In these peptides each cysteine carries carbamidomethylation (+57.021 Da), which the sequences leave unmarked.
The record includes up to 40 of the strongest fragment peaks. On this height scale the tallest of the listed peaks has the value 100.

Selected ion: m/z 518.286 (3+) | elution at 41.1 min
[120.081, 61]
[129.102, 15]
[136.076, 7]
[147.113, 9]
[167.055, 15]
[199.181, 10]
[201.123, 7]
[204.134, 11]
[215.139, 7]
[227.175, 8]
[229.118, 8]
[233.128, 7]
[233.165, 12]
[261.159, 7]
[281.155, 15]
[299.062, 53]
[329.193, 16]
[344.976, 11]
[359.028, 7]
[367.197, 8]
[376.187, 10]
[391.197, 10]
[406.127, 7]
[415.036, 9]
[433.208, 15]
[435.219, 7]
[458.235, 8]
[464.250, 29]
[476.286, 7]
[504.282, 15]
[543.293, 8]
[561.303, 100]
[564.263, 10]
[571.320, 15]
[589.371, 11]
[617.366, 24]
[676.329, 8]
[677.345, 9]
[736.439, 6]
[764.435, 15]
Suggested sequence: KFDIIFLDPPYGK, probability 0.99
Chemical formula: C77H113N15O19; Calculated monoisotopic mass: 1551.8337 Da; Explained intensity: 67%; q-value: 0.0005; Species: Acetivibrio thermocellus; Neutral mass: 1551.836 Da; Order taken from the database: K1-D3
Matched peaks: 120.081: Imm-F, 129.102: y1-H2O, 136.076: Imm-Y, 147.113: y1, 199.181: int(II-CO), 201.123: int(DI-CO), 204.134: y2, 227.175: int(II), 229.118: int(DI), 233.165: int(IF-CO), 261.159: int(IF), 281.155: y5 2+, 367.197: y3, 376.187: int(FDI), 391.197: b3, 464.250: y4, 476.286: a4, 504.282: b4, 561.303: y5, 589.371: a5, 617.366: b5, 676.329: y6, 736.439: a6, 764.435: b6

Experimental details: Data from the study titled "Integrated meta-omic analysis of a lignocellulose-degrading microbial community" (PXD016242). Experimental condition: organism: SEM1b microbial consortium (Ruminiclostridium thermocellum, Coprothermobacter proteolyticus, Methanothermobacter thermautotrophicus and others); material: cells from culture; medium: spruce cellulose medium; time: 13 h. Cleaved with trypsin. Fragmentation: HCD; instrument: Q Exactive.